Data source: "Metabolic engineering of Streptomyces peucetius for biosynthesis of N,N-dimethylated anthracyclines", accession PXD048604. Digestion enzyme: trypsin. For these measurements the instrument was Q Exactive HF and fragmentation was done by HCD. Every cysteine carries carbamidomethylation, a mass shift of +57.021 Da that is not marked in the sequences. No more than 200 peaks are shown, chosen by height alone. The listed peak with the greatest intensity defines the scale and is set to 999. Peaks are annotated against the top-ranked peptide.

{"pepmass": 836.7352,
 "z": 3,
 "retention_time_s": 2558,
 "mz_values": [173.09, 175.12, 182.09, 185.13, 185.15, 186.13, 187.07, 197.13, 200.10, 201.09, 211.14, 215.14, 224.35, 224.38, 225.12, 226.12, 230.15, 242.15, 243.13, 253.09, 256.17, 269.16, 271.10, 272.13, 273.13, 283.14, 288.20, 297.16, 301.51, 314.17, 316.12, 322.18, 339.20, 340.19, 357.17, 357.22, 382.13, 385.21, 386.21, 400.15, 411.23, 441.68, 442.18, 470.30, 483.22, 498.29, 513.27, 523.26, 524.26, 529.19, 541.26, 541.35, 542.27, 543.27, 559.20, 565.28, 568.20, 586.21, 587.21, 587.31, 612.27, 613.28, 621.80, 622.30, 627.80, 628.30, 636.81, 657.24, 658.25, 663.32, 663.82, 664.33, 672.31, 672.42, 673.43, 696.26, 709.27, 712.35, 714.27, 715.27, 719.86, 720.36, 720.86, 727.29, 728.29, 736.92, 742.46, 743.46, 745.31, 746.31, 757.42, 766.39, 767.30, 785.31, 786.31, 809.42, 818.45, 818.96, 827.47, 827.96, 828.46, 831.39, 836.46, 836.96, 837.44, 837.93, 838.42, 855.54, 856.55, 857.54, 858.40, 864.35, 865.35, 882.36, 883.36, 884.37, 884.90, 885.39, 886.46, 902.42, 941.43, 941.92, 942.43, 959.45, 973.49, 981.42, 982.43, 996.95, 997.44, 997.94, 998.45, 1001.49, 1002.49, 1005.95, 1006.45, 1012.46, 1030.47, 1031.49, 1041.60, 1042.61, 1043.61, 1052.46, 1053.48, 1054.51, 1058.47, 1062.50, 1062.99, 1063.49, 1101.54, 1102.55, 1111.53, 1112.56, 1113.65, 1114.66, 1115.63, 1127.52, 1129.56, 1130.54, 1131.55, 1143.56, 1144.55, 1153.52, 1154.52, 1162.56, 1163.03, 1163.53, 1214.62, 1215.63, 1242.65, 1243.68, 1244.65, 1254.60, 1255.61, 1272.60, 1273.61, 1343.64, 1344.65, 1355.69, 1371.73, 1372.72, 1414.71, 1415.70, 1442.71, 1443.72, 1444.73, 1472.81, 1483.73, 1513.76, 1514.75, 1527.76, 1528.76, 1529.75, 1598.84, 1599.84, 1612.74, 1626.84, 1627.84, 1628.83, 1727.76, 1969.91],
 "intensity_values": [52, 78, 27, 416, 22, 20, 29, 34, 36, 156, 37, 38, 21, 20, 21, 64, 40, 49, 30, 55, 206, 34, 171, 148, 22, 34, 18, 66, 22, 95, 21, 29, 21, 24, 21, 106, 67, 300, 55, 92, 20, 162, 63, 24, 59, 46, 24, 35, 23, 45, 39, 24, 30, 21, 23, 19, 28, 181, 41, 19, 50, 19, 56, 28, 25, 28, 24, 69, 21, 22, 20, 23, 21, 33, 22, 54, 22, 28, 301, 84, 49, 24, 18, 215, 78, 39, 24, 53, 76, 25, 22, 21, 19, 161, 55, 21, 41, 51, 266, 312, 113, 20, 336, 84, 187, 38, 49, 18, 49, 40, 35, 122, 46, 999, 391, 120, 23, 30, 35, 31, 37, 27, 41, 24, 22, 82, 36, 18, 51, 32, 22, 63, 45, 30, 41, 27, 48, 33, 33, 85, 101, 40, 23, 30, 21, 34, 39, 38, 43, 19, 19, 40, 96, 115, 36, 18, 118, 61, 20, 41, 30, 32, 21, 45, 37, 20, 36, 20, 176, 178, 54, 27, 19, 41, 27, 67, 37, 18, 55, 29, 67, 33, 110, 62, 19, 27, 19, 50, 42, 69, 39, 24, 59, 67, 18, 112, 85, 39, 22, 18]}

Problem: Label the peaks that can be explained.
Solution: 882.36 y9, 185.13 b2, 883.36 y9 iso1, 714.27 y7, 385.21 b4, 256.17 b3, 586.21 y5, 271.10 y2, 441.68 y9^2+, 785.31 y8, 201.09 internal AE, 272.13 internal AAE, 864.35 y9-H2O, 884.37 y9 iso2, 1626.84 b15, 357.22 a4, 314.17 internal AEI, 400.15 y3, 1627.84 b15 iso1, 715.27 y7 iso1, 981.42 y10, 657.24 y6, 1527.76 b14, 1599.84 a15 iso1, 382.13 y3-H2O, 297.16 internal PAGA, 226.12 internal PAG, 442.18 y9^2+ iso1, 483.22 internal PAGAGE, 1598.84 a15, 621.80 b11^2+, 786.31 y8 iso1, 253.09 y2-H2O, 386.21 b4 iso1, 696.26 y7-H2O, 173.09 internal TA, 997.44 y19-NH3^2+, 242.15 internal IQ, 719.86 b13-H2O^2+, 865.35 y9-H2O iso1, 498.29 b5, 529.19 y4, 587.21 y5 iso1, 1006.45 y19^2+ iso1, 1052.46 y11, 1628.83 b15 iso2, 1528.76 b14 iso1, 1062.99 y20^2+ iso1, 1063.49 y20^2+ iso2, 215.14 internal LT, 982.43 y10 iso1, 200.10 internal AGA, 197.13 internal VP, 1062.50 y20^2+, 1153.52 y12, 997.94 y19-NH3^2+ iso1, 243.13 internal EI, 1005.95 y19^2+, 187.07 internal GE, 622.30 b11^2+ iso1, 568.20 y5-H2O, 1254.60 p^2+, 720.36 b13-H2O^2+ iso1, 470.30 a5, 1529.75 b14 iso2, 273.13 internal AAE iso1, 998.45 y19-NH3^2+ iso2, 1154.52 y12 iso1, 316.12 internal GEE, 225.12 internal EI-H2O, 339.20 internal AVPA, 658.25 y6 iso1, 186.13 b2 iso1, 767.30 y8-H2O, 996.95 y19-H2O^2+, 720.86 b13-H2O^2+ iso2, 1355.69 b12

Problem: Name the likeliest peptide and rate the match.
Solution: IAAEIQDETDRLTAVPAGAGEEDH
Confidence: 99%
Close rivals: nothing close

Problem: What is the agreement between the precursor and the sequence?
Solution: The calculated m/z is 836.7331, so the error is +2.5 ppm.